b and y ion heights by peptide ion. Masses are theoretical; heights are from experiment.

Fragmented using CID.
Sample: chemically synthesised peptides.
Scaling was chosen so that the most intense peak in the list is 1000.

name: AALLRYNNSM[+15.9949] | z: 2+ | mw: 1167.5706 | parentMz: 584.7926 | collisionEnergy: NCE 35
166.05 31 "y1";
253.09 431 "y2";
256.17 231 "b3";
367.13 231 "y3";
369.25 123 "b4";
457.21 31 "y7^2+";
458.75 15 "b8^2+";
481.17 185 "y4";
502.27 138 "b9^2+";
513.76 1000 "y8^2+";
525.35 1000 "b5";
549.27 92 "y9^2+";
644.23 646 "y5";
688.41 354 "b6";
800.34 646 "y6";
802.46 646 "b7";
913.42 415 "y7";
916.50 831 "b8";
1003.53 815 "b9";
1026.50 123 "y8"
$$$$

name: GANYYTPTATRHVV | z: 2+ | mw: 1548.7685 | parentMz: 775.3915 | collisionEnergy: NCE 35
243.11 10 "b3";
354.21 20 "y3";
406.17 60 "b4";
440.75 50 "y8^2+";
491.28 30 "y9^2+";
510.31 50 "y4";
569.24 80 "b5";
572.81 30 "y10^2+";
611.36 100 "y5";
654.34 120 "y11^2+";
667.32 170 "b12^2+";
670.28 120 "b6";
682.40 70 "y6";
711.36 90 "y12^2+";
716.85 960 "b13^2+";
746.88 20 "y13^2+";
767.34 30 "b7";
783.45 30 "y7";
880.50 1000 "y8";
939.42 10 "b9";
981.55 540 "y9";
1144.61 270 "y10";
1196.57 50 "b11";
1307.67 20 "y11";
1333.63 20 "b12"
$$$$

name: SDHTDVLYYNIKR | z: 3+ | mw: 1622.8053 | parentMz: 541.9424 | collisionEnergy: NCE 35
175.12 72 "y1";
203.07 14 "b2";
265.67 43 "y4^2+";
278.60 29 "b5^2+";
303.21 101 "y2";
340.13 72 "b3";
347.21 232 "y5^2+";
416.30 116 "y3";
428.74 348 "y6^2+";
441.17 43 "b4";
466.21 29 "b8^2+";
485.28 130 "y7^2+";
530.34 1000 "y4";
534.81 188 "y8^2+";
556.20 72 "b5";
592.33 101 "y9^2+";
604.76 14 "b10^2+";
642.85 594 "y10^2+";
655.27 217 "b6";
693.40 522 "y5";
711.38 261 "y11^2+";
768.35 304 "b7";
768.89 116 "y12^2+";
856.47 246 "y6";
931.42 159 "b8";
969.55 29 "y7";
1094.48 14 "b9"
$$$$

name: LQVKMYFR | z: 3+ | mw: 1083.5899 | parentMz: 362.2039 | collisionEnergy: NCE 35
242.15 278 "b2";
243.13 67 "y3^2+";
300.68 11 "b5^2+";
308.65 56 "y4^2+";
322.19 67 "y2";
341.22 33 "b3";
372.70 78 "y5^2+";
382.21 11 "b6^2+";
422.23 1000 "y6^2+";
469.31 22 "b4";
485.25 133 "y3";
486.26 289 "y7^2+";
616.29 156 "y4"
$$$$

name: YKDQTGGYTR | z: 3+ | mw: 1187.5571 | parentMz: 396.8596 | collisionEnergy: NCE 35
220.12 158 "y3^2+";
248.63 105 "y4^2+";
268.13 105 "b4^2+";
276.17 421 "y2";
277.14 316 "y5^2+";
292.17 211 "b2";
318.65 579 "b5^2+";
327.66 263 "y6^2+";
347.16 211 "b6^2+";
375.67 158 "b7^2+";
439.23 474 "y3";
449.21 158 "y8^2+";
457.21 53 "b8^2+";
496.25 1000 "y4";
513.25 368 "y9^2+";
535.25 105 "b4";
553.27 947 "y5";
636.30 158 "b5";
693.32 53 "b6"
$$$$

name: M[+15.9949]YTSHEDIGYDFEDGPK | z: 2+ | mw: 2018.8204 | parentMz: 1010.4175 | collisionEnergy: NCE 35
301.19 286 "y3";
311.11 71 "b2";
412.15 71 "b3";
416.21 107 "y4";
545.26 107 "y5";
636.24 143 "b5";
664.76 36 "b11^2+";
692.33 500 "y6";
761.33 214 "y13^2+";
765.29 179 "b6";
804.84 143 "y14^2+";
807.35 214 "y7";
855.37 250 "y15^2+";
880.31 357 "b7";
936.90 36 "y16^2+";
937.36 107 "b16^2+";
970.42 322 "y8";
993.40 571 "b8";
1027.44 1000 "y9";
1050.42 107 "b9";
1140.52 607 "y10";
1213.48 107 "b10";
1255.55 571 "y11";
1328.51 357 "b11";
1384.59 500 "y12";
1475.58 36 "b12";
1521.65 250 "y13";
1604.62 143 "b13";
1608.68 214 "y14";
1709.73 71 "y15";
1719.65 571 "b14";
1776.67 36 "b15"
$$$$

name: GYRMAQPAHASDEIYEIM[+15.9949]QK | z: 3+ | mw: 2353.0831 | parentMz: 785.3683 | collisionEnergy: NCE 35
275.17 10 "y2";
377.19 20 "b3";
402.69 20 "b7^2+";
422.21 70 "y3";
438.21 40 "b8^2+";
470.74 10 "y7^2+";
506.74 340 "b9^2+";
508.23 40 "b4";
535.29 100 "y4";
542.26 250 "b10^2+";
579.27 50 "b5";
585.78 70 "b11^2+";
592.78 40 "y9^2+";
636.29 10 "y10^2+";
643.29 250 "b12^2+";
664.33 90 "y5";
671.81 20 "y11^2+";
707.33 410 "b6";
740.34 180 "y12^2+";
764.35 1000 "b14^2+";
824.39 120 "y14^2+";
827.40 210 "y6";
845.89 150 "b15^2+";
875.42 300 "b8";
910.41 350 "b16^2+";
923.94 10 "y16^2+";
940.48 90 "y7";
966.95 220 "b17^2+";
989.46 30 "y17^2+";
1012.48 60 "b9";
1040.47 90 "b18^2+";
1069.52 130 "y8";
1083.52 40 "b10";
1104.50 60 "b19^2+";
1184.55 70 "y9";
1271.58 140 "y10";
1342.62 110 "y11";
1479.68 20 "y12"
$$$$